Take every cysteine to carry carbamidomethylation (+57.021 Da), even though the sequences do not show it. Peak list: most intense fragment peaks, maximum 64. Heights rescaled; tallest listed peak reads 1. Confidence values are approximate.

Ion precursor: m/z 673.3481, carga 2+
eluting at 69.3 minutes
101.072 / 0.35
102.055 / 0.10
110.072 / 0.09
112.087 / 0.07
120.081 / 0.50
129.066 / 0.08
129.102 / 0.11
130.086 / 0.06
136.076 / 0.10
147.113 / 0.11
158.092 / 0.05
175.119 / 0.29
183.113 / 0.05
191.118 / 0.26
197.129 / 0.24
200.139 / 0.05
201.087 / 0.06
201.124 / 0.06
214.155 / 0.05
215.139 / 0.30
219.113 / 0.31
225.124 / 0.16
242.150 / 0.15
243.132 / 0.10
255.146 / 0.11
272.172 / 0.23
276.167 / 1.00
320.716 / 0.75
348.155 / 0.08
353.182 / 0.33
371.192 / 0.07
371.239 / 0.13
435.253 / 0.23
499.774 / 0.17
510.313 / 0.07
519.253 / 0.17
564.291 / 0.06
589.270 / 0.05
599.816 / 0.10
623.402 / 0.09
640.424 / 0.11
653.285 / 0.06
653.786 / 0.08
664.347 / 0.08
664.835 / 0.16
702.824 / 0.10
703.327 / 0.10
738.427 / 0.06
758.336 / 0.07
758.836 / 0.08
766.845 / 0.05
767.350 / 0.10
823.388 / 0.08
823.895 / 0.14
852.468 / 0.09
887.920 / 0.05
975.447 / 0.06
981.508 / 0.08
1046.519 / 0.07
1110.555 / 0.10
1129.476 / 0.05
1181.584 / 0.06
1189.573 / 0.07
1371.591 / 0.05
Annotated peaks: y1+ +R (175.119), y2+ +P (272.172), y3+ +V (371.239), y5+ +LR (640.424), y5++ (320.716), y7++ +ND (435.253), y8++ +E (499.774), y9++ +E (564.291), y10++ +A (599.816), b2+ +FA (219.113), b3+ +E (348.155), b8+ (975.447), y1-NH3+ (158.092), y2-NH3+ (255.146), y4-NH3+ (510.313), y5-NH3+ (623.402), y6-NH3+ (738.427), y7-NH3+ (852.468), y8-NH3+ (981.508), y9-NH3+ (1110.555), y10-NH3+ (1181.584), a2+ (191.118), p-H2O++ (664.347), p-NH3++ (664.835), internal-VP (197.129), internal-AE (201.087), imm(E) (102.055), imm(R-NH3) (112.087), imm(F) (120.081)
ID: FAEENDLRVPR
Chance of being right: 0.99
Modifications: none; Intensity explained: 51%; Species: Caenorhabditis elegans; Observed mass: 1344.682 Da; Residues whose order the peaks leave open: N5-D6, L7-R8

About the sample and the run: Species listed for the study: Caenorhabditis elegans and Homo sapiens. The proteins had been digested by trypsin. The spectra come from Q Exactive HF, and fragmentation was by HCD.